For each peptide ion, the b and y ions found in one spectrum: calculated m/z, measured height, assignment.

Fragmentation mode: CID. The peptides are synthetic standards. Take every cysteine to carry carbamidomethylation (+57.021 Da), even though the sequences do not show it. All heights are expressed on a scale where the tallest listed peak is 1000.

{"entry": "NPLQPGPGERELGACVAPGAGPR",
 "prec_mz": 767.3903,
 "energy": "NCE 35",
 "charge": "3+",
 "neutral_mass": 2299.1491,
 "mz": [229.13, 272.17, 277.66, 325.19, 329.19, 400.23, 442.72, 453.25, 457.25, 506.75, 523.77, 550.30, 554.30, 563.30, 588.29, 607.32, 625.34, 644.84, 673.35, 704.37, 705.87, 708.87, 724.41, 761.39, 788.88, 798.90, 838.41, 847.43, 873.93, 875.94, 884.44, 890.44, 924.46, 950.97, 955.48, 986.49, 988.49, 1012.50, 1045.03, 1063.53, 1093.56, 1125.58, 1254.63, 1288.66, 1345.69, 1410.73, 1416.72, 1746.86],
 "I": [1, 1, 3, 33, 2, 2, 2, 84, 1, 1, 2, 2, 27, 1, 1, 5, 21, 9, 4, 2, 7, 14, 20, 2, 11, 1, 14, 25, 27, 31, 10, 2, 1000, 2, 3, 2, 120, 8, 33, 2, 1, 2, 1, 1, 1, 1, 1, 1],
 "annotation": ["y5(2+)", "y2", "y6(2+)", "b3", "y3", "y4", "y9(2+)", "b4", "y5", "y11(2+)", "b10(2+)", "b5", "y6", "y12(2+)", "b11(2+)", "b6", "y7", "b12(2+)", "b13(2+)", "b7", "y14(2+)", "b14(2+)", "y8", "b8", "b15(2+)", "y16(2+)", "b16(2+)", "y17(2+)", "b17(2+)", "y18(2+)", "y9", "b9", "y19(2+)", "b19(2+)", "y10", "b20(2+)", "y20(2+)", "y11", "y21(2+)", "b22(2+)", "y22(2+)", "y12", "y13", "b12", "b13", "y14", "b14", "b17"]}

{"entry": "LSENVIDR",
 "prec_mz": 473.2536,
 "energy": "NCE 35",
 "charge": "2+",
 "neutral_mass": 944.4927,
 "mz": [175.12, 201.12, 251.65, 290.15, 308.67, 330.17, 373.20, 403.23, 416.71, 444.21, 502.30, 543.28, 616.34, 656.36, 745.38, 771.39, 832.42],
 "I": [74, 227, 4, 259, 4, 32, 81, 1000, 63, 74, 194, 332, 473, 71, 809, 59, 356],
 "annotation": ["y1", "b2", "y4(2+)", "y2", "y5(2+)", "b3", "y6(2+)", "y3", "y7(2+)", "b4", "y4", "b5", "y5", "b6", "y6", "b7", "y7"]}

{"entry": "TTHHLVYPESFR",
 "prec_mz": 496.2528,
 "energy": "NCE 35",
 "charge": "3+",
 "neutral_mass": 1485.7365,
 "mz": [175.12, 203.10, 239.11, 269.63, 295.66, 318.16, 322.19, 340.16, 345.19, 399.69, 409.22, 426.72, 449.23, 477.22, 505.77, 538.26, 539.77, 574.30, 583.29, 590.30, 635.31, 642.83, 656.82, 689.37, 693.35, 798.38, 852.44, 897.45, 1010.53, 1078.53, 1147.59],
 "I": [11, 15, 3, 1, 22, 835, 21, 5, 301, 408, 143, 1000, 9, 22, 2, 116, 52, 23, 8, 53, 802, 98, 2, 342, 10, 201, 232, 7, 4, 1, 1],
 "annotation": ["y1", "b2", "b4(2+)", "y4(2+)", "b5(2+)", "y5(2+)", "y2", "b3", "b6(2+)", "y6(2+)", "y3", "b7(2+)", "y7(2+)", "b4", "y8(2+)", "y4", "b9(2+)", "y9(2+)", "b10(2+)", "b5", "y5", "y10(2+)", "b11(2+)", "b6", "y11(2+)", "y6", "b7", "y7", "y8", "b9", "y9"]}

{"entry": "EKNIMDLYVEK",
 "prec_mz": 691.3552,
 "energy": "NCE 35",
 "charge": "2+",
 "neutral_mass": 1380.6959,
 "mz": [258.14, 276.16, 308.66, 326.19, 366.17, 372.19, 375.22, 383.70, 422.72, 449.22, 485.27, 504.25, 538.29, 553.78, 562.79, 616.31, 618.30, 626.83, 651.37, 731.34, 766.40, 844.42, 897.44, 1007.49, 1010.52, 1106.56, 1124.57, 1235.60, 1252.66],
 "I": [95, 61, 3, 7, 3, 65, 83, 1, 19, 12, 73, 3, 179, 8, 9, 41, 42, 265, 430, 144, 415, 36, 1000, 39, 335, 76, 741, 83, 11],
 "annotation": ["b2", "y2", "b5(2+)", "y5(2+)", "b6(2+)", "b3", "y3", "y6(2+)", "b7(2+)", "y7(2+)", "b4", "b8(2+)", "y4", "b9(2+)", "y9(2+)", "b5", "b10(2+)", "y10(2+)", "y5", "b6", "y6", "b7", "y7", "b8", "y8", "b9", "y9", "b10", "y10"]}

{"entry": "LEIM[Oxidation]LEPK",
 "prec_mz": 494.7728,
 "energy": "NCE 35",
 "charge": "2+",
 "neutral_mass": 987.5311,
 "mz": [147.11, 243.13, 244.17, 317.17, 356.22, 373.71, 438.23, 486.29, 503.25, 616.34, 633.33, 745.38, 746.41, 842.43, 875.45],
 "I": [6, 399, 265, 2, 56, 262, 15, 114, 51, 77, 211, 257, 1000, 13, 79],
 "annotation": ["y1", "b2", "y2", "y5(2+)", "b3", "y6(2+)", "y7(2+)", "y4", "b4", "b5", "y5", "b6", "y6", "b7", "y7"]}

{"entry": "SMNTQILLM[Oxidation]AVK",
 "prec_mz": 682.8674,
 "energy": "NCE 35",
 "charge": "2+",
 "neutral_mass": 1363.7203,
 "mz": [219.08, 246.18, 317.22, 333.12, 345.71, 402.26, 434.17, 464.25, 466.29, 516.81, 562.23, 573.83, 577.34, 639.35, 675.31, 690.42, 788.40, 803.51, 901.48, 931.56, 1032.61, 1048.52, 1119.55, 1146.66, 1218.62],
 "I": [78, 146, 244, 86, 32, 13, 262, 637, 38, 99, 228, 491, 594, 258, 177, 667, 220, 924, 216, 566, 288, 292, 219, 337, 1000],
 "annotation": ["b2", "y2", "y3", "b3", "y6(2+)", "y7(2+)", "b4", "y4", "y8(2+)", "y9(2+)", "b5", "y10(2+)", "y5", "y11(2+)", "b6", "y6", "b7", "y7", "b8", "y8", "y9", "b9", "b10", "y10", "b11"]}

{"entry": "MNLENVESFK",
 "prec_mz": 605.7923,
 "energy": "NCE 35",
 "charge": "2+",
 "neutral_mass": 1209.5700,
 "mz": [246.09, 294.18, 359.17, 362.19, 381.21, 426.71, 483.25, 488.22, 510.26, 540.27, 609.32, 701.33, 723.37, 830.37, 852.41, 917.40, 965.49, 1064.47, 1079.54],
 "I": [400, 64, 270, 2, 337, 3, 117, 154, 391, 111, 4, 94, 600, 100, 837, 24, 1000, 41, 235],
 "annotation": ["b2", "y2", "b3", "y6(2+)", "y3", "y7(2+)", "y8(2+)", "b4", "y4", "y9(2+)", "y5", "b6", "y6", "b7", "y7", "b8", "y8", "b9", "y9"]}